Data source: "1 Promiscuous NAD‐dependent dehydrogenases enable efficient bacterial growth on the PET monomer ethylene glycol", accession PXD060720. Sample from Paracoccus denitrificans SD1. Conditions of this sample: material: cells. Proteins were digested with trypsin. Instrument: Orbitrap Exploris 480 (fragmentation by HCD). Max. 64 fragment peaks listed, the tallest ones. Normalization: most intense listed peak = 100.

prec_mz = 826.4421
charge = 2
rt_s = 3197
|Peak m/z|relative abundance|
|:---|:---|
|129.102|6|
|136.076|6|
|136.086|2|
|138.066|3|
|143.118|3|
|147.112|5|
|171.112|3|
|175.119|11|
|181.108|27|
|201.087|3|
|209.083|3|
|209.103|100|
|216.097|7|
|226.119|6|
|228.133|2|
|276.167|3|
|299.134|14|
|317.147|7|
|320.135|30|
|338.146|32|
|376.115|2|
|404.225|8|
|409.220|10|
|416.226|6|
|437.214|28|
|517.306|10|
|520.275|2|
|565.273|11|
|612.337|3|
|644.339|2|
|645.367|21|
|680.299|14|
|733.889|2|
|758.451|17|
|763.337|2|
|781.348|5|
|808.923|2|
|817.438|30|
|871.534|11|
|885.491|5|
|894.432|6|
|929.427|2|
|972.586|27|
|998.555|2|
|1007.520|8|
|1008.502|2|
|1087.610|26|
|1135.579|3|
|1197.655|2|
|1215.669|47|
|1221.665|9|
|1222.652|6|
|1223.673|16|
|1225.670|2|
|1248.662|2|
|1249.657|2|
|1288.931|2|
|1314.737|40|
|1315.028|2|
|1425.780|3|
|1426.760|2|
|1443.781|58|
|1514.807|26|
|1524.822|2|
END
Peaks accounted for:
175.119: y1 +R
276.167: y2 +T
404.225: y3 +Q
517.306: y4 +L
645.367: y5 +Q
758.451: y6 +L
871.534: y7 +L
972.586: y8 +T
1087.610: y9 +D
1215.669: y10 +Q
1314.737: y11 +V
1443.781: y12 +E
1514.807: y13 +A
209.103: b2 +HA
338.146: b3 +E
437.214: b4 +V
565.273: b5 +Q
680.299: b6 +D
781.348: b7 +T
894.432: b8 +L
1007.520: b9 +L
1135.579: b10 +Q
1248.662: b11 +L
1197.655: y10-H2O
1425.780: y12-H2O
1426.760: y12-NH3
320.135: b3-H2O
763.337: b7-H2O
181.108: a2
409.220: a4
817.438: p-H2O++
201.087: int AE
228.133: int VQ
1249.657: b11 iso1
Candidate peptides: {"HAEVQDTLLQLQTR": 0.99}
Mods: none | Calculated monoisotopic mass: 1650.8689 Da | Precursor error: +0.4 ppm | Explained intensity: 82% | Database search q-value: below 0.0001 | Precursor neutral mass: 1650.870 Da | Order taken from the database: none